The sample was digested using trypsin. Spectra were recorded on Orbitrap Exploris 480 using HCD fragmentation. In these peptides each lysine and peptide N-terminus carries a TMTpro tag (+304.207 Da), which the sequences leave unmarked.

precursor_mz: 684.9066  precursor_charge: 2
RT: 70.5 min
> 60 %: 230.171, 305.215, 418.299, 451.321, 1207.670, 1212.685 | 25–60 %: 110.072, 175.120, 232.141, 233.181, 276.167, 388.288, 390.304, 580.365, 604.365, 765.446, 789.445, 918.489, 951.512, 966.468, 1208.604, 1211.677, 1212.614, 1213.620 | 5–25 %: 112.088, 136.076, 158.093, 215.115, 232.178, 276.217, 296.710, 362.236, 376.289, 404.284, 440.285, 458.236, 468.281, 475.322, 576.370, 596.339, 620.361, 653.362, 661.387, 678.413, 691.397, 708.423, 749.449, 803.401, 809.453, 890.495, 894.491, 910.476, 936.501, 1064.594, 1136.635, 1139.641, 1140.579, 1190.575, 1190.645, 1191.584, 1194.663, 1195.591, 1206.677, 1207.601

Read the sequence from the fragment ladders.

Since the precursor at m/z 684.9066 has charge 2+, its neutral mass is 1367.799 Da.

Beginning at water plus a proton (19.018), read the y ions from the C-terminus:
y1 451.321: +432.303 = K(+304.21)
y2 580.365: +129.044 = E
y3 708.423: +128.058 = Q
y4 765.446: +57.023 = G
y5 894.491: +129.045 = E
y6 951.512: +57.021 = G
Between the last y ion and the whole peptide (MH+): 417.29 = L/I with the terminal +304.21

b series from the N-terminal end, starting value H+ (1.007):
b1 418.299: +417.292 = L/I with the terminal +304.21
b2 475.322: +57.023 = G
b3 604.365: +129.043 = E
b4 661.387: +57.022 = G
b5 789.445: +128.058 = Q
b6 918.489: +129.044 = E
Spacing between the final b ion and MH+ minus water: 432.31 = K(+304.21)

Calculated mass 1367.791 Da; matched peptide LGEGQEK. The masses do not tell L from I, so that choice is not read from the ladders.

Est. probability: 99%
What each peak is: 305.22 is tag ion; 390.30 is a1; 418.30 is b1; 451.32 is y1; 475.32 is b2; 576.37 is a3; 580.37 is y2; 604.37 is b3; 661.39 is b4; 691.40 is y3-NH3; 708.42 is y3; 765.45 is y4; 789.45 is b5; 890.50 is a6; 894.49 is y5; 918.49 is b6; 951.51 is y6